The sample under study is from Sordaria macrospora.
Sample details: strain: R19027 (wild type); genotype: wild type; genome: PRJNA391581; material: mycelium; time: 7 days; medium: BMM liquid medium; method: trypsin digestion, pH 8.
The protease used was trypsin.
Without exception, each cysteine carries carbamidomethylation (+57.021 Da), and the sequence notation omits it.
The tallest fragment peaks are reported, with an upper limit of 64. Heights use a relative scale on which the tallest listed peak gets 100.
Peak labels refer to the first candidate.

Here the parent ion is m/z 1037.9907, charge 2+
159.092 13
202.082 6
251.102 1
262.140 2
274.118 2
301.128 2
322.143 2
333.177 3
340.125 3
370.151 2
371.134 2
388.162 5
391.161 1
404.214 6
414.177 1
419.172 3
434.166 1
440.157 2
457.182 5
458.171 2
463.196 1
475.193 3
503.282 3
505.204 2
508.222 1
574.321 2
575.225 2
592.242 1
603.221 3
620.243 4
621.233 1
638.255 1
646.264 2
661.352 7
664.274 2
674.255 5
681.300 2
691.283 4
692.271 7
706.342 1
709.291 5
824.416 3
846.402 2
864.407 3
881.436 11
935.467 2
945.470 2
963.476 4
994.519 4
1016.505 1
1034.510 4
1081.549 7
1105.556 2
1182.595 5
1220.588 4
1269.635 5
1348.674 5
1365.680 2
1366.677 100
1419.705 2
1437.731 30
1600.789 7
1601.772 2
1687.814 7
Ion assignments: 262.140: y2, 333.177: y3, 404.214: y4, 503.282: y5, 574.321: y6, 661.352: y7, 824.416: y8, 881.436: y9, 994.519: y10, 1081.549: y11, 1182.595: y12, 1269.635: y13, 1366.677: y14, 1437.731: y15, 1600.789: y16, 1687.814: y17, 202.082: b2, 388.162: b3, 475.193: b4, 638.255: b5, 709.291: b6, 864.407: y9-NH3, 1348.674: y14-H2O, 1419.705: y15-H2O, 370.151: b3-H2O, 371.134: b3-NH3, 457.182: b4-H2O, 458.171: b4-NH3, 620.243: b5-H2O, 621.233: b5-NH3, 691.283: b6-H2O, 692.271: b6-NH3, 681.300: a6, 251.102: SY internal, 274.118: WS internal, 301.128: NW internal, 508.222: WSYA internal, 159.092: Imm-W
Best hit: SNWSYAPSTSLGYSAVAADK
Confidence in the match: 99%
PTMs: none | Elemental formula: C92H135N23O32 | Theoretical neutral mass: 2073.9643 Da | Error: +1.2 ppm | Share of listed intensity explained: 83% | Backbone bonds with an ion: 17 of 19 | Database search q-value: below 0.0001 | Protein: FAD dependent oxidoreductase domain-containing protein (SMACR_05463, A0A8S8ZLA0) | Residues: 111-130 | Protein's organism: Sordaria macrospora | Measured neutral mass: 2073.967 Da | Order taken from the database: S1-N2, D19-K20